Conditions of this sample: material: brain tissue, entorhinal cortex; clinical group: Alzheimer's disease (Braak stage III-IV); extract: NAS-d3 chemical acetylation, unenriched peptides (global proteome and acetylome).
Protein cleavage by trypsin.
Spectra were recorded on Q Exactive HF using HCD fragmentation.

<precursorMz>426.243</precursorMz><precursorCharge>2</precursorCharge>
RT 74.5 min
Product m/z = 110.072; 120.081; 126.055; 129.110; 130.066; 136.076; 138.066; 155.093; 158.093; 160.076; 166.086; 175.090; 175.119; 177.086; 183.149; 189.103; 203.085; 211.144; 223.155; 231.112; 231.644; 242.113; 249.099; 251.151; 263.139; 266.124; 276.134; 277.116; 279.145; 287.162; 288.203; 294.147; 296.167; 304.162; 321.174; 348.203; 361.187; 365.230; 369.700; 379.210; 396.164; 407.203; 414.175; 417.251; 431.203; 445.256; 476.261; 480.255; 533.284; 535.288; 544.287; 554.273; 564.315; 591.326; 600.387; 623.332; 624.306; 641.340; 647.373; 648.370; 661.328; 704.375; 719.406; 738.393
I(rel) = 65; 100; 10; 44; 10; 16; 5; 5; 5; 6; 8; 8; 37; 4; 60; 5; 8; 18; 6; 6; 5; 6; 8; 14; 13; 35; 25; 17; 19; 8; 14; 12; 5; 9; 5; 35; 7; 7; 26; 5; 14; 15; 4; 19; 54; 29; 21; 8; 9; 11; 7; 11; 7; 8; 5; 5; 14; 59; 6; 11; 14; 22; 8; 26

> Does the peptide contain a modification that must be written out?
No, none to report.

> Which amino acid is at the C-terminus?
Phenylalanine, i.e. F.

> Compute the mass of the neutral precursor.
By the relation M = (m/z − 1.00728) × 2, M is 850.471 Da.

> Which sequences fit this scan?
LPPIHQF
Probability: 0.99
Alternative assignments: none

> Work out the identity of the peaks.
166.086 [y1] | 294.147 [y2] | 431.203 [y3] | 544.287 [y4] | 641.340 [y5] | 321.174 [y5++] | 738.393 [y6] | 369.700 [y6++] | 211.144 [b2] | 276.134 [y2-H2O] | 277.116 [y2-NH3] | 414.175 [y3-NH3] | 361.187 [y6-NH3++] | 183.149 [a2] | 223.155 [int. IH-CO] | 251.151 [int. IH] | 266.124 [int. HQ] | 348.203 [int. PIH] | 379.210 [int. IHQ] | 445.256 [int. PPIH] | 476.261 [int. PIHQ] | 110.072 [H immonium] | 120.081 [F immonium]

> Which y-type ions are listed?
y1, y2, y3, y4, y5 and y6.

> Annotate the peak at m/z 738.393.
The ion y6 gives the peak at m/z 738.393; it corresponds to the last 6 residues (PPIHQF), charge 1+.

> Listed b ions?
b2.

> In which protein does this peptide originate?
Adenylate kinase isoenzyme 5 (AK5, Q9Y6K8), residues 98 to 104.